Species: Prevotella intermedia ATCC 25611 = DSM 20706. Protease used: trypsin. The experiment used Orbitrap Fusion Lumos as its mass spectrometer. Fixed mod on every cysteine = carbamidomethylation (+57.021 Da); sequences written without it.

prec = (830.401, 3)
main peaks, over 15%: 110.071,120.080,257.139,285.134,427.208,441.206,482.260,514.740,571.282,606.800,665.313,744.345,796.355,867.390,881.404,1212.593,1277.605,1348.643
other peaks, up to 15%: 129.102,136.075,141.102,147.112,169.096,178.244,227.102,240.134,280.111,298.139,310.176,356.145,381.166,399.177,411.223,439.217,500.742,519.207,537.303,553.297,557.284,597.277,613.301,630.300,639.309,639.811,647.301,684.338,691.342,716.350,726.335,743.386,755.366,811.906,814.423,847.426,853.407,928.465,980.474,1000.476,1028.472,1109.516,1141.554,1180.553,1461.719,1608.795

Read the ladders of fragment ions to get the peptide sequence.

With m/z 830.401 and charge 3+, the precursor has a neutral mass of 2488.181 Da.

y ladder, read from the C-terminal end, beginning with water plus a proton (19.018):
y1 147.112: +128.094 = K
y2 310.176: +163.064 = Y
y3 439.217: +129.041 = E
y5 665.313: +226.096 = a gap that could be E + P
y6 796.355: +131.042 = M
y7 867.390: +71.035 = A
y8 980.474: +113.084 = L/I
y9 1109.516: +129.042 = E
y10 1180.553: +71.037 = A
y11 1277.605: +97.052 = P
y12 1348.643: +71.038 = A
y13 1461.719: +113.076 = L/I
y14 1608.795: +147.076 = F
Difference between MH+ and the last y ion: 880.39 = a gap, left open

b ladder, starting at 1.007 for a proton, read from the N-terminus:
b2 285.134: +284.127 = a gap that could be F + H
b3 399.177: +114.043 = N
b5 597.277: +198.100 = a gap that could be P + T
b6 744.345: +147.068 = F
b7 881.404: +137.059 = H
b8 1028.472: +147.068 = F
b9 1141.554: +113.082 = L/I
b10 1212.593: +71.039 = A

Combined: <gap 284.127>N<gap 198.100>FHFLAPAELAM<gap 226.096>EYK. These steps give only the mass of each gap. L is written for L/I.

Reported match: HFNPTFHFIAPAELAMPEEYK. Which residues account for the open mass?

284.127: HF, 284.127 by calculation
198.100: PT, 198.100 by calculation
226.096: PE, 226.095 by calculation
Its calculated mass is 2488.189 Da, and the precursor gives 2488.181.

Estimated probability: 0.99
Fragment assignments: {"immonium H": 110.07, "immonium F": 120.08, "y1-H2O": 129.10, "immonium Y": 136.08, "internal AP-CO": 141.10, "y1": 147.11, "internal AP": 169.10, "internal PE": 227.10, "internal APA": 240.13, "a2": 257.14, "b2": 285.13, "internal PAE": 298.14, "y2": 310.18, "internal PEE": 356.15, "b3-H2O": 381.17, "b3": 399.18, "internal PAEL": 411.22, "y3": 439.22, "b7++": 441.21, "internal PAELA": 482.26, "b8++": 514.74, "internal PEEY": 519.21, "b9++": 571.28, "b5": 597.28, "b10++": 606.80, "internal PAELAM": 613.30, "y11-H2O++": 630.30, "y11++": 639.31, "y11++ isotope": 639.81, "y5-H2O": 647.30, "y5": 665.31, "a6": 716.35, "b6-H2O": 726.34, "internal PTFHFI": 743.39, "b6": 744.35, "b13++": 755.37, "y6": 796.36, "b14++": 811.91, "b15++": 847.43, "a7": 853.41, "y7": 867.39, "b7": 881.40, "y8": 980.47, "a8": 1000.48, "b8": 1028.47, "y9": 1109.52, "b9": 1141.55, "y10": 1180.55, "b10": 1212.59, "y11": 1277.61, "y12": 1348.64, "y13": 1461.72, "y14": 1608.80}